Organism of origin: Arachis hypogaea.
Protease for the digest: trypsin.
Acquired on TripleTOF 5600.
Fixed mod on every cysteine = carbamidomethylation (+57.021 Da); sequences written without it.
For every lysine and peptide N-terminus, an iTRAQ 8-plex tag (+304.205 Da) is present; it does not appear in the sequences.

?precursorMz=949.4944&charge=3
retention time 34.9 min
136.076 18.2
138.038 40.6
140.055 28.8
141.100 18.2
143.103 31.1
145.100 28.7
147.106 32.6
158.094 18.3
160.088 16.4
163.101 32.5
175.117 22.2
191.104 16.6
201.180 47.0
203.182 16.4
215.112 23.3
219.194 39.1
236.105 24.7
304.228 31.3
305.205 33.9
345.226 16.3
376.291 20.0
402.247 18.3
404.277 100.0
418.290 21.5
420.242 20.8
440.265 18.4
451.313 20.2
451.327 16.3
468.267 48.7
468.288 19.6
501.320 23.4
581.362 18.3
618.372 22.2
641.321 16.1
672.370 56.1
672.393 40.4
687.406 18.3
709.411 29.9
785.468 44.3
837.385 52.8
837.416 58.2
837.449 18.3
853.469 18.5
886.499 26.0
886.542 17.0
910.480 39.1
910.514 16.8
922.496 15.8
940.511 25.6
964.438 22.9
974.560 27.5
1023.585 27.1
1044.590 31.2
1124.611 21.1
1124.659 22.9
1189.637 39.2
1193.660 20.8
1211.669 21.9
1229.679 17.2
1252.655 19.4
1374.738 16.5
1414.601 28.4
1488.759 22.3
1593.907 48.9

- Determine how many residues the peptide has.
  26 amino acid residues.

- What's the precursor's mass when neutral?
  Neutral mass: 2845.461 Da; formula: (m/z − 1.00728) × 3.

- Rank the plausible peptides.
  YLQSGGLTSFNSGGEASTIGNVGLGR [99%]

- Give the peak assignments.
  175.117: y(1)
345.226: y(3)
402.247: y(4)
501.320: y(5)
672.370: y(7)
785.468: y(8)
886.499: y(9)
1044.590: y(11)
1488.759: y(16)
468.267: b(1)
581.362: b(2)
709.411: b(3)
853.469: b(5)
910.480: b(6)
1023.585: b(7)
1124.611: b(8)
1211.669: b(9)
158.094: y(1)-NH3
215.112: y(2)-NH3
1193.660: b(9)-H2O
136.076: Imm-Y

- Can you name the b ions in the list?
  b1, b2, b3, b5, b6, b7, b8 and b9.

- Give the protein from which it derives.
  RNA-binding protein (Ahy_B09g099392, A0A444XTR9), residues 65 to 90.

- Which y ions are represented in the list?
  y1, y3, y4, y5, y7, y8, y9, y11 and y16.